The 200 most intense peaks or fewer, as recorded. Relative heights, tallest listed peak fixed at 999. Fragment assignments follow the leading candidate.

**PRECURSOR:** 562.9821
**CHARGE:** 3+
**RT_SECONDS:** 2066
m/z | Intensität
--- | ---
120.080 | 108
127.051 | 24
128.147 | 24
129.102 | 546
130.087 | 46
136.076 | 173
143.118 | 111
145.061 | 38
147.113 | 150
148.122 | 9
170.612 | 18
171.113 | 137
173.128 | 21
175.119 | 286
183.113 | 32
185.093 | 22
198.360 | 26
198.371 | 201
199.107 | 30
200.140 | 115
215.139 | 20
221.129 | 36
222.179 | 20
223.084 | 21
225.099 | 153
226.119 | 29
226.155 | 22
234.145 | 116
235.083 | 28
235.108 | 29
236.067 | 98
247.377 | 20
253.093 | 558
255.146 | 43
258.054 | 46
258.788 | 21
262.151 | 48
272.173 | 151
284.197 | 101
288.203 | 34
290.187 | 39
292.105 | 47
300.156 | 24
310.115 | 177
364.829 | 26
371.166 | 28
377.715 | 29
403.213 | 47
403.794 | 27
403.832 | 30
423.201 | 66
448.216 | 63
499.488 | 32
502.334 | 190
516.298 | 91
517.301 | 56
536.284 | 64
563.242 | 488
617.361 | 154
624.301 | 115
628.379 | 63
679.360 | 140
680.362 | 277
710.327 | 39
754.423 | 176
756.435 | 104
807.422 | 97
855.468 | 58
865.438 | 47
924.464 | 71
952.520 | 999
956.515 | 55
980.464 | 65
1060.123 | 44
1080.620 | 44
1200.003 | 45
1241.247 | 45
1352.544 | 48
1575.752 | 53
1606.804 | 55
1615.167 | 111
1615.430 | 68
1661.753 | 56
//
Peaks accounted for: 175.119 -> y1; 288.203 -> y2; 502.334 -> y4; 617.361 -> y5; 754.423 -> y6; 377.715 -> y6++; 855.468 -> y7; 952.520 -> y8; 1080.620 -> y9; 253.093 -> b2; 127.051 -> b2++; 310.115 -> b3; 423.201 -> b4; 536.284 -> b5; 235.083 -> b2-H2O; 292.105 -> b3-H2O; 225.099 -> a2; 199.107 -> PT internal; 200.140 -> AK internal; 215.139 -> TI internal; 226.155 -> KP internal; 284.197 -> GLL internal
Top candidate: DHGLLAKPTHDTIIR
Certainty: firm
Other contenders: none
Mass error: +1.9 ppm | Explained intensity: 41% | Bonds covered: 12 of 14 | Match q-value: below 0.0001 | Stretches of unproven order: D1-H2, T12-I13
Looks chimeric with: AVEAGAPSVGIR/2 at m/z 563.82, with 171.113 -> b2; 300.156 -> b3; 628.379 -> y6; 756.435 -> y8; 956.515 -> y10

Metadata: Sample origin: Schistosoma mansoni. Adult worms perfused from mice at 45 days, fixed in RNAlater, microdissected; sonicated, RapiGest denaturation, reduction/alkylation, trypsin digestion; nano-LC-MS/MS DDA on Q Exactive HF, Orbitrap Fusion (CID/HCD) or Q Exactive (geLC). Experimental condition: material: esophageal fragment; time: adult, 45 days after mouse infection. Enzyme: trypsin.